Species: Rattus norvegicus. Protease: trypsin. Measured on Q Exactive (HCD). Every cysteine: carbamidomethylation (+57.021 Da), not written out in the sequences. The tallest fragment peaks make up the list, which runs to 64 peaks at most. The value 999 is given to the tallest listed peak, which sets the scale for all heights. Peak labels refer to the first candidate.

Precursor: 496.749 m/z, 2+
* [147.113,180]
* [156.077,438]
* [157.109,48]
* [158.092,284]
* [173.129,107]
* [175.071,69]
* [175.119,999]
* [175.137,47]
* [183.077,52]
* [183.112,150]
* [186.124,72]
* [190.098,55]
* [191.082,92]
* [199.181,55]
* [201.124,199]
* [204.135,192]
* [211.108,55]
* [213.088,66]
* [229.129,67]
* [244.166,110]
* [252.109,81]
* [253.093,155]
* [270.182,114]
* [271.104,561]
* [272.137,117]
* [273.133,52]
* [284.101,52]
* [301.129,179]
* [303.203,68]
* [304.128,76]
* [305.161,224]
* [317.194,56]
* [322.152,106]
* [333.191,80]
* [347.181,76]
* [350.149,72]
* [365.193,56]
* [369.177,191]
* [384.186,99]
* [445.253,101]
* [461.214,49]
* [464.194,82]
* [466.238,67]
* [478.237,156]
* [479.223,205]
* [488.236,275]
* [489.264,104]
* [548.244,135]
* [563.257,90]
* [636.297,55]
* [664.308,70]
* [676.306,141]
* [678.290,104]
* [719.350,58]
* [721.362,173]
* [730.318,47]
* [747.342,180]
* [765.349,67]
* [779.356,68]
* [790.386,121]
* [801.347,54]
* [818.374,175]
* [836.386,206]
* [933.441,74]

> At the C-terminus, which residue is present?
R (arginine).

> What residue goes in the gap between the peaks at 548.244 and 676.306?
For a gap of 128.062, the match is glutamine (Q), with residue mass 128.059.

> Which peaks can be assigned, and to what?
175.119 is y1, 317.194 is y3, 445.253 is y4, 721.362 is y6, 836.386 is y7, 272.137 is b2, 548.244 is b4, 676.306 is b5, 747.342 is b6, 818.374 is b7, 157.109 is y1-H2O, 158.092 is y1-NH3, 229.129 is y2-NH3, 730.318 is b6-NH3, 801.347 is b7-NH3, 719.350 is a6, 790.386 is a7, 488.236 is parent-NH3^2+

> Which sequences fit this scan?
RDFEQAAR (confidence 99%)

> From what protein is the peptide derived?
Tetratricopeptide repeat protein 36 (Ttc36, Q66H45), residues 141 to 148.

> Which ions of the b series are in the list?
b2, b4, b5, b6 and b7.

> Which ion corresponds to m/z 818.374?
mz=818.374; ion=b7; description=the first 7 residues (RDFEQAA), charge 1+

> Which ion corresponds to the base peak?
The signal at m/z 175.119 is annotated y1: the last residue (R), charge 1+.